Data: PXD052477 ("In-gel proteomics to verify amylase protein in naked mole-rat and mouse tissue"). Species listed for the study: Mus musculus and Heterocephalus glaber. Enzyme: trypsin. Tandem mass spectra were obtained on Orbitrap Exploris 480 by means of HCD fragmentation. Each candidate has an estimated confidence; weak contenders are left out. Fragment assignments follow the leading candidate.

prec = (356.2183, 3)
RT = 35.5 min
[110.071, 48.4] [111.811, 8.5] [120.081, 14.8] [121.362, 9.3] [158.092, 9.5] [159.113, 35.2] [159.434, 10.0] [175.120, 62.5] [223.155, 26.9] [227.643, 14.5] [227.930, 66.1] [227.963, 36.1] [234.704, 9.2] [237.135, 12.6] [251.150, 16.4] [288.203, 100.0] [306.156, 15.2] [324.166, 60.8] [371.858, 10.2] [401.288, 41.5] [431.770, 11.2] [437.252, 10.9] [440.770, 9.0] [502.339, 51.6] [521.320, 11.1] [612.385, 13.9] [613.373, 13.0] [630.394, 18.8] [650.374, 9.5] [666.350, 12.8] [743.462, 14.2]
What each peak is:
| m/z | ion |
|---|---|
| 288.203 | y2 |
| 175.120 | y1 |
| 324.166 | b3 |
| 502.339 | y4 |
| 110.071 | H immonium |
| 401.288 | y3 |
| 159.113 | a2 |
| 223.155 | int. HI-CO |
| 630.394 | y5 |
| 251.150 | int. HI |
| 306.156 | b3-H2O |
| 612.385 | y5-H2O |
| 613.373 | y5-NH3 |
| 666.350 | b6 |
| 237.135 | int. VH |
| 431.770 | y7-H2O^2 |
| 437.252 | b4 |
| 158.092 | y1-NH3 |
| 440.770 | y7^2 |
Proposed peptide: SVHIQTLLR - secure
Modified residues: none | Molecular formula: C47H83N15O13 | Calculated mass: 1065.6295 Da | Precursor error: +3.4 ppm | Explained intensity: 73% | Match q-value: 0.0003 | Neutral mass: 1065.633 Da | Order not fixed by the main ion series: S1-V2